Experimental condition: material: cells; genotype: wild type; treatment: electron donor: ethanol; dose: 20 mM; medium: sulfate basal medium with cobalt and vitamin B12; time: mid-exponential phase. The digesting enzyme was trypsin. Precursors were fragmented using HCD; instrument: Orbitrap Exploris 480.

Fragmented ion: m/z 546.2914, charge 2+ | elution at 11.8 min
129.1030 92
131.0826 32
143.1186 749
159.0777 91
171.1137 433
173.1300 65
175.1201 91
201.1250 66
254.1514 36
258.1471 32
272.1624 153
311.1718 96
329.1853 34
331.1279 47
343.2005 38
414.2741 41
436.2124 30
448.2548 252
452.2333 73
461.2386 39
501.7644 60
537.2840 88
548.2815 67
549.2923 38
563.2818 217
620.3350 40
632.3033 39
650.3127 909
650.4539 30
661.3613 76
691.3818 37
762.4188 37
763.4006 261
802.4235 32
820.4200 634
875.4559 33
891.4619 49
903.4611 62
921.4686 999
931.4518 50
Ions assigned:
m/z 921.4686: y9
m/z 650.3127: y6
m/z 143.1186: a2
m/z 820.4200: y8
m/z 171.1137: b2
m/z 763.4006: y7
m/z 448.2548: y4
m/z 563.2818: y5
m/z 272.1624: b3
m/z 311.1718: b4-H2O
m/z 175.1201: y1
m/z 159.0777: int(TG)
m/z 537.2840: parent-H2O^2+
m/z 452.2333: y9-H2O^2+
m/z 201.1250: int(VT)
m/z 173.1300: int(VT-CO)
m/z 903.4611: y9-H2O
m/z 501.7644: y10-H2O^2+
m/z 632.3033: y6-H2O
m/z 461.2386: y9^2+
m/z 254.1514: b3-H2O
m/z 329.1853: b4
m/z 131.0826: int(TG-CO)
m/z 258.1471: int(VTG)
Shortlist:
  AVTGLSDTATR (high, 99%)
PTMs: none | Calculated mass: 1090.5619 Da | Precursor mass error: +5.9 ppm | Explained intensity: 88% | Bond coverage: 7 of 10 | Source protein: Fis family transcriptional regulator (C3Y92_03345, A0A4P6HRF4) | Precursor neutral mass: 1090.568 Da